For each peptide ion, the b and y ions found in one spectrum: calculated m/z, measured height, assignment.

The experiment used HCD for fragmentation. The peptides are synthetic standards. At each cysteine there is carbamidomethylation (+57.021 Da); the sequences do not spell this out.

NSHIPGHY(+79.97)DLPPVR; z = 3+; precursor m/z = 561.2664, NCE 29
175.119 160 y1+
234.650 70 y4++
339.141 270 b3+
371.240 50 y3+
452.225 70 b4+
468.293 599 y4+
538.750 60 y8++
551.211 190 b9++
581.377 180 y5+
607.753 50 b10++
615.787 999 y10++
672.329 260 y11++
696.404 70 y6+
740.858 50 y12++
939.434 170 y7+

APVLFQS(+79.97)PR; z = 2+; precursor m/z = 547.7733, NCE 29
169.097 669 b2+
175.119 120 y1+
268.166 599 b3+
272.172 889 y2+
381.250 250 b4+
439.170 110 y3+
512.255 579 y8++
528.318 50 b5+
567.229 60 y4+
714.297 789 y5+
827.381 999 y6+
920.428 30 b8+
926.450 480 y7+
1023.502 50 y8+

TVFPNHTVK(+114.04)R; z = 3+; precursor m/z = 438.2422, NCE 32
175.119 180 y1+
201.123 509 b2+
377.720 420 y5++
417.257 220 y2+
434.741 260 y6++
483.267 999 y7++
516.325 250 y3+
556.802 889 y8++
617.373 719 y4+
754.432 599 y5+
868.475 470 y6+
965.528 160 y7+

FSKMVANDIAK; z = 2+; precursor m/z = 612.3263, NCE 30
147.113 733 y1+
218.150 733 y2+
235.108 200 b2+
331.234 333 y3+
363.203 133 b3+
446.261 67 y4+
447.213 67 b8++
494.243 466 b4+
495.276 400 y9++
560.304 200 y5+
593.312 67 b5+
631.341 799 y6+
730.409 999 y7+
861.450 799 y8+
893.419 67 b8+

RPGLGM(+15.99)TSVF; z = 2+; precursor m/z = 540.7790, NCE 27
166.086 829 y1+
254.161 80 b2+
265.155 270 y2+
314.665 110 b6++
365.189 140 b7++
408.705 360 b8++
424.267 60 b4+
458.239 430 b9++
481.288 40 b5+
628.324 150 b6+
729.371 240 b7+
816.403 749 b8+
915.472 999 b9+

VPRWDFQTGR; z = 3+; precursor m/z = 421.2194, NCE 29
175.119 90 y1+
232.140 60 y2+
333.188 230 y3+
461.247 110 y4+
533.265 70 y8++
581.791 999 y9++
608.315 80 y5+
654.336 160 b5+
723.342 10 y6+
801.404 60 b6+
909.421 40 y7+

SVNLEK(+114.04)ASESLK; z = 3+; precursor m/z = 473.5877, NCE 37
147.113 490 y1+
187.108 500 b2+
260.197 230 y2+
301.151 270 b3+
347.229 380 y3+
414.235 40 b4+
438.743 100 y7++
476.271 210 y4+
503.264 30 y8++
543.277 30 b5+
559.806 80 y9++
563.304 769 y5+
634.341 999 y6+
785.415 20 b6+
876.479 270 y7+
1005.521 260 y8+
1118.605 30 y9+

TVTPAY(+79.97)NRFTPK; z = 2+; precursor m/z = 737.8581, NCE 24
201.123 170 b2+
244.166 100 y2+
302.171 150 b3+
345.213 10 y3+
587.276 999 y9++
637.800 889 y10++
687.334 20 y11++
762.426 20 y6+
1005.455 20 y7+
1076.492 30 y8+
1173.545 340 y9+
1231.551 70 b10+
1274.593 110 y10+

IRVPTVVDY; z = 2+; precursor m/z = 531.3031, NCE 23
182.081 410 y1+
270.192 30 b2+
297.108 849 y2+
333.719 40 b6++
369.261 80 b3+
383.253 110 b7++
396.177 130 y3+
440.766 270 b8++
495.245 10 y4+
567.361 90 b5+
666.430 629 b6+
693.345 40 y6+
765.498 999 b7+
792.414 30 y7+
880.525 619 b8+

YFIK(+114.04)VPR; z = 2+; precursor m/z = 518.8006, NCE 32
175.119 60 y1+
272.172 260 y2+
307.193 20 y4++
311.139 380 b2+
363.735 250 y5++
371.240 220 y3+
424.223 10 b3+
437.269 80 y6++
613.378 749 y4+
666.361 20 b4+
726.462 999 y5+
765.429 20 b5+
873.531 290 y6+

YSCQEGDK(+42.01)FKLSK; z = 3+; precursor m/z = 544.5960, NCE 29
147.113 90 y1+
234.145 110 y2+
251.103 180 b2+
347.229 80 y3+
396.753 70 y6++
411.133 20 b3+
454.266 30 y7++
475.324 60 y4+
482.777 150 y8++
547.298 140 y9++
611.327 170 y10++
622.392 70 y5+
668.234 20 b5+
691.343 719 y11++
734.859 999 y12++
792.498 50 y6+
907.525 20 y7+
964.546 110 y8+
1093.589 90 y9+
1221.647 30 y10+

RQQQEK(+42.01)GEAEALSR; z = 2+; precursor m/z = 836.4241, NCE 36
175.119 899 y1+
262.151 250 y2+
285.167 120 b2+
375.235 130 y3+
413.226 180 b3+
446.272 999 y4+
449.230 60 b7++
513.752 260 b8++
541.284 190 b4+
549.270 280 b9++
575.315 50 y5+
613.792 150 b10++
646.352 659 y6+
649.310 60 b11++
670.327 559 b5+
775.394 40 y7+
832.416 480 y8+
840.432 400 b6+
897.454 240 b7+
1002.521 579 y9+
1026.496 719 b8+
1097.533 290 b9+
1131.564 250 y10+
1226.576 809 b10+
1259.623 150 y11+
1297.613 480 b11+
1387.681 350 y12+
1410.697 210 b12+
1497.729 250 b13+
1515.740 450 y13+